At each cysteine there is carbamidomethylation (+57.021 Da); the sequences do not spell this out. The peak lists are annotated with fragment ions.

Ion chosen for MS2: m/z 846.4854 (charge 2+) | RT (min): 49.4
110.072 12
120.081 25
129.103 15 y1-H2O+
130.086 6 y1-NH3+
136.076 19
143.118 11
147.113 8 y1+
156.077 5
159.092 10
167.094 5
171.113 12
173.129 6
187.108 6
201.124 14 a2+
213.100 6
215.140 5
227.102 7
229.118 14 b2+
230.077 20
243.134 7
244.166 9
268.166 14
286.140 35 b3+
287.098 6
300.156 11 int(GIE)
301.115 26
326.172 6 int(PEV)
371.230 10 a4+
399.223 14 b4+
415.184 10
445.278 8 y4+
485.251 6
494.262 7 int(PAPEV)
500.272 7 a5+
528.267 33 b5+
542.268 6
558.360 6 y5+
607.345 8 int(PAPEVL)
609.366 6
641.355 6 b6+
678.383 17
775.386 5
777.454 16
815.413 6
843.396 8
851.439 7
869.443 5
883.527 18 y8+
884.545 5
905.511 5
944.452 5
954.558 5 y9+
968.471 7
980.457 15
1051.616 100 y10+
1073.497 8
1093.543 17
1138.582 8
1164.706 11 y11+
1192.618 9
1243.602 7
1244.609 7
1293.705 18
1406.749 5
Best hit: DLGIEIPAPEVLAVQK
Certainty: 99%
Competing matches: none found
Mods: none | Elemental formula: C77H130N18O24 | Bond coverage: 10 of 15 | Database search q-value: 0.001 | Protein match: Pyruvate kinase 1 (CDC19, P00549) | Protein's organism: Saccharomyces cerevisiae | Measured neutral mass: 1690.956 Da

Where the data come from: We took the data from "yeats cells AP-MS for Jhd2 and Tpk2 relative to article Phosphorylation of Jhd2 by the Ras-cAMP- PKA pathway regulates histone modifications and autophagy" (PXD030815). The sample is from Saccharomyces cerevisiae. Sample conditions: material: affinity-purified protein complexes from cell lysate; medium: YPD rich medium; time: grown to OD600 1.0; extract: anti-FLAG or IgG bead affinity purification, on-bead trypsin digest. The proteins were cleaved with trypsin. Instrument and fragmentation method: Q Exactive HF, HCD.